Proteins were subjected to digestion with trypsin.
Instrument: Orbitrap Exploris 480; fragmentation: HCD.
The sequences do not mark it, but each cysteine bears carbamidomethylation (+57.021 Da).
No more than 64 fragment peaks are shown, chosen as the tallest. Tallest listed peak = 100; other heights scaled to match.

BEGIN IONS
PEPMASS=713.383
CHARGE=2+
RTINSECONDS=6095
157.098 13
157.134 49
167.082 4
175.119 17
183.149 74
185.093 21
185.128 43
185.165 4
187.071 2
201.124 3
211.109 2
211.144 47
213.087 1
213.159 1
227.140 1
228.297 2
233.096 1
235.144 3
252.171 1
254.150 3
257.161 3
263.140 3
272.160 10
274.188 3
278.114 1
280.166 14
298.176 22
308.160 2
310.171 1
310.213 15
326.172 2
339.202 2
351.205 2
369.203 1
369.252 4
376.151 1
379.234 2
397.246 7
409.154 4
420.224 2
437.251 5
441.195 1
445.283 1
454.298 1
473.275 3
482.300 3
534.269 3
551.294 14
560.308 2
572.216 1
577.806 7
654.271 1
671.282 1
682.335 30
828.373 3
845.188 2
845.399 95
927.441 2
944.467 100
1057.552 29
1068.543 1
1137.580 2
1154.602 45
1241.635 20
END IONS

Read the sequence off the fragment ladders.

Precursor record: m/z 713.383 | charge 2+ | neutral mass 1424.751 Da.

Beginning at water plus a proton (19.018), read the y ions from the C-terminus:
y1 175.119: +156.101 = R
y2 274.188: +99.069 = V
y3 437.251: +163.063 = Y
y4 551.294: +114.043 = N
y5 682.335: +131.041 = M
y6 845.399: +163.064 = Y
y7 944.467: +99.068 = V
y8 1057.552: +113.085 = L/I
y9 1154.602: +97.050 = P
y10 1241.635: +87.033 = S
Subtract the last y ion from the whole peptide (MH+): 184.12 = a gap (could be A + L/I, in either order)

b series, read from the N-terminus, beginning at a proton (1.007):
b2 185.128: +184.121 = a gap (could be A + L/I, in either order)
b3 272.160: +87.032 = S
b5 482.300: +210.140 = a gap (could be L/I + P, in either order)

That gives [gap 184.121]SPLVYMNYVR; these steps do not settle the rest. L stands for leucine or isoleucine, which have the same mass.

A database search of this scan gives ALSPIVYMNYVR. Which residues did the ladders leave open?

Gap 184.121 -> AL (184.121)
Total: 1424.749 Da calculated, 1424.751 Da from the precursor.

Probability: 99%
Annotated peaks: y1 = 175.12; y2 = 274.19; y3 = 437.25; y4 = 551.29; y5 = 682.34; y6 = 845.40; y7 = 944.47; y8 = 1057.55; y9 = 1154.60; y9++ = 577.81; y10 = 1241.64; b2 = 185.13; b3 = 272.16; b5 = 482.30; y2-NH3 = 257.16; y3-NH3 = 420.22; y4-NH3 = 534.27; y6-NH3 = 828.37; y7-NH3 = 927.44; y9-NH3 = 1137.58; b3-H2O = 254.15; b4-H2O = 351.21; a2 = 157.13; int SP-CO = 157.10; int SP-H2O = 167.08; int PI-CO = 183.15; int SP = 185.09; int IV-CO = 185.17; int LS = 201.12; int PI = 211.14; int IV = 213.16; int VY-CO = 235.14; int VY = 263.14; int NY = 278.11; int LSP-H2O = 280.17; int LSP = 298.18; int PIV = 310.21; int SPIV = 397.25; int YMN = 409.15; int PIVY = 473.28; int YMNY = 572.22